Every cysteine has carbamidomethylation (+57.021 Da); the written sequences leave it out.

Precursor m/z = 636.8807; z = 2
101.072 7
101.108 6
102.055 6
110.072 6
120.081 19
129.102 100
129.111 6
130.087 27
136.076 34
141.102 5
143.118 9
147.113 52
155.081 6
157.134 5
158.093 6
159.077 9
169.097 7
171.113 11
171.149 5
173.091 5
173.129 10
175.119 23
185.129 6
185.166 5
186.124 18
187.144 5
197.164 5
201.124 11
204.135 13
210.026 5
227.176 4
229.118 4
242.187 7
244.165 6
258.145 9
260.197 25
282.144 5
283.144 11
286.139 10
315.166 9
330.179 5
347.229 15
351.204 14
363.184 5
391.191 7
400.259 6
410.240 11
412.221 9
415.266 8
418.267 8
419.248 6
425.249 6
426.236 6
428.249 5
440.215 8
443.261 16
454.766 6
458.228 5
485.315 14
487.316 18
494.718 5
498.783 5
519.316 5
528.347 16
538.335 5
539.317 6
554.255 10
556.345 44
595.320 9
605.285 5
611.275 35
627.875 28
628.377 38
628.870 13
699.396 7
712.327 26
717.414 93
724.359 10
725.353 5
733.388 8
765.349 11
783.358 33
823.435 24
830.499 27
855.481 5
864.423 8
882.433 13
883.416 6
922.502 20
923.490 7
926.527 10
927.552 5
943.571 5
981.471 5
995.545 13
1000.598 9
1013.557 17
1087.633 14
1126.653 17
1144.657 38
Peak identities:
m/z 147.113: y1+ +K
m/z 260.197: y2+ +L
m/z 347.229: y3+ +S
m/z 418.267: y4+ +A
m/z 519.316: y5+ +T
m/z 717.414: y7+ +PT
m/z 830.499: y8+ +L
m/z 943.571: y9+ +L
m/z 1000.598: y10+ +G
m/z 1087.633: y11+ +S
m/z 1144.657: y12+ +G
m/z 186.124: b2+ +KG
m/z 330.179: b4+ +SG
m/z 443.261: b5+ +L
m/z 556.345: b6+ +L
m/z 855.481: b9+ +PTT
m/z 428.249: b9++
m/z 926.527: b10+ +A
m/z 1013.557: b11+ +S
m/z 1126.653: b12+ +L
m/z 129.102: y1-H2O+
m/z 130.087: y1-NH3+
m/z 242.187: y2-H2O+
m/z 400.259: y4-H2O+
m/z 699.396: y7-H2O+
m/z 169.097: b2-NH3+
m/z 425.249: b5-H2O+
m/z 426.236: b5-NH3+
m/z 538.335: b6-H2O+
m/z 539.317: b6-NH3+
m/z 419.248: b9-H2O++
m/z 454.766: b10-H2O++
m/z 995.545: b11-H2O+
m/z 101.108: a1+
m/z 415.266: a5+
m/z 528.347: a6+
m/z 627.875: p-H2O++
m/z 143.118: int. GL-CO
m/z 155.081: int. TA-H2O
m/z 159.077: int. AS
m/z 171.113: int. GL
m/z 173.091: int. TA
m/z 173.129: int. SL-CO
m/z 201.124: int. SL
m/z 227.176: int. LL
m/z 258.145: int. SGL
m/z 315.166: int. GSGL
m/z 458.228: int. PTTAS
m/z 628.377: p-H2O++ isotope
Best candidate: KGSGLLPTTASLK, probability 99%
Molecular formula: C56H101N15O18
Calculated monoisotopic mass: 1271.7449 Da
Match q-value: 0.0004
Protein match: Lysine-arginine-ornithine-binding periplasmic family protein (C7S16_1465, A0AAW9D596)
Protein positions: 124-136
Observed mass: 1271.747 Da
Stretches of unproven order: P7-T8

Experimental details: Species in the dataset: Homo sapiens and Burkholderia thailandensis. Sample conditions: extract: total lysate (input); fraction: gel band 10. enzyme=trypsin. What were the spectra measured on? Q Exactive.